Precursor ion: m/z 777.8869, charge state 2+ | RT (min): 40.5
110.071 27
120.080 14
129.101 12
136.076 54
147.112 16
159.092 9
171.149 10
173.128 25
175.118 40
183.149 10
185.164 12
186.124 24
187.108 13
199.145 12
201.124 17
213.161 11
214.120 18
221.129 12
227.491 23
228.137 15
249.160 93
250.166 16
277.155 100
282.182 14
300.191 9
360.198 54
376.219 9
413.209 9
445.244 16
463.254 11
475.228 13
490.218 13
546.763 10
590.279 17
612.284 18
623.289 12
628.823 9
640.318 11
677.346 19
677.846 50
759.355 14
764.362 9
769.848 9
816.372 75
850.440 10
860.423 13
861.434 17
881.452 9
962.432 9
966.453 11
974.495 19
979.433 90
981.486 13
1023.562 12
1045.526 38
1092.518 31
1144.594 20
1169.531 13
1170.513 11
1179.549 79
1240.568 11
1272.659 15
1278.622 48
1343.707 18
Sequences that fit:
1) YLVSLYGFHDGQR, 99%
Formula: C72H103N19O20
Theoretical neutral mass: 1553.7627 Da
Intensity explained: 63%
Backbone bonds with an ion: 10 of 12
Peak assignments: [(110.071, "Imm-H"), (120.080, "Imm-F"), (136.076, "Imm-Y"), (173.128, "int SL-CO"), (175.118, "y1+"), (185.164, "int LV-CO"), (187.108, "int VS"), (201.124, "int SL"), (213.161, "int LV"), (249.160, "a2+"), (277.155, "b2+"), (282.182, "int LVS-H2O"), (300.191, "int LVS"), (360.198, "y3+"), (376.219, "b3+"), (445.244, "b4-H2O+"), (463.254, "b4+"), (475.228, "y4+"), (490.218, "y8++"), (546.763, "y9++"), (590.279, "y10++"), (612.284, "y5+"), (759.355, "y6+"), (816.372, "y7+"), (979.433, "y8+"), (1092.518, "y9+"), (1179.549, "y10+"), (1278.622, "y11+")]

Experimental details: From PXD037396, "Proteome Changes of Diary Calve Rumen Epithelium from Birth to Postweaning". Organism: Bos taurus. Recorded for this sample: strain: Holstein; material: rumen epithelium. The protease here was trypsin. Acquired on Q Exactive HF with HCD.